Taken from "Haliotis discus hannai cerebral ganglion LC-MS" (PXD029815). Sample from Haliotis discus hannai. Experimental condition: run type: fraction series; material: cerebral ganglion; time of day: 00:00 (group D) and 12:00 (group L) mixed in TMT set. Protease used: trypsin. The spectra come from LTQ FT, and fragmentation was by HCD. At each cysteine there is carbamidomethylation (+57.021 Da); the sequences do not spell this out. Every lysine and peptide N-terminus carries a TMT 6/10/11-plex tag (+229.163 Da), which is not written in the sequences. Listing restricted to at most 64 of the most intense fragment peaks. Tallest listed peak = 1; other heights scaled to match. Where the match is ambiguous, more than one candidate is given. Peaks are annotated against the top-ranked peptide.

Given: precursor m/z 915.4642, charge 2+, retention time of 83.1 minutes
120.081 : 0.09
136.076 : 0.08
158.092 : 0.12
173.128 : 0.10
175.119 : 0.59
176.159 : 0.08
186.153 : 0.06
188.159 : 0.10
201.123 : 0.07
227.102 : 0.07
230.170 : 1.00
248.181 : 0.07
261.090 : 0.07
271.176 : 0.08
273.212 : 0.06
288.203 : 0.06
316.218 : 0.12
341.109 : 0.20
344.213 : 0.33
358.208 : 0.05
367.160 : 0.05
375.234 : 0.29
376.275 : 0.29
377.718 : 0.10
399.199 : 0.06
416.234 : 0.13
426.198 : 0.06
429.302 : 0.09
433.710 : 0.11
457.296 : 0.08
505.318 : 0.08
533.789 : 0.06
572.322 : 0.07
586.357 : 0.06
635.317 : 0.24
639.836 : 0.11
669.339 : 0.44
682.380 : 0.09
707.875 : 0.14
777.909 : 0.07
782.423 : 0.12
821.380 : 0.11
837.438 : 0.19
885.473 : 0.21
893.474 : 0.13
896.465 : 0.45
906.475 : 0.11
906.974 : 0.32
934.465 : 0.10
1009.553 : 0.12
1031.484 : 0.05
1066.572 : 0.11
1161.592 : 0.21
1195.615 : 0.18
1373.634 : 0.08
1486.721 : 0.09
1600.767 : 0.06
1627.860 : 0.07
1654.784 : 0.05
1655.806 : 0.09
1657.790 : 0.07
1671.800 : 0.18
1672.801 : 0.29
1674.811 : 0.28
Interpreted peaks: 158.092 [y1-NH3]; 173.128 [int SL-CO]; 175.119 [y1]; 201.123 [int SL]; 230.170 [tag ion]; 261.090 [int EM]; 271.176 [y2-NH3]; 288.203 [y2]; 316.218 [a1]; 344.213 [b1]; 358.208 [y3-NH3]; 375.234 [y3]; 429.302 [a2]; 457.296 [b2]; 635.317 [y5]; 669.339 [b4]; 782.423 [b5]; 821.380 [y7]; 896.465 [b6]; 934.465 [y8]; 1009.553 [b7]; 1031.484 [y9-NH3]; 1066.572 [b8]; 1161.592 [y10]; 1195.615 [b9]; 1373.634 [y12]; 1486.721 [y13]; 1655.806 [b13]
Best match: NLN[-17.0265]DLNLGEMESLR 0.75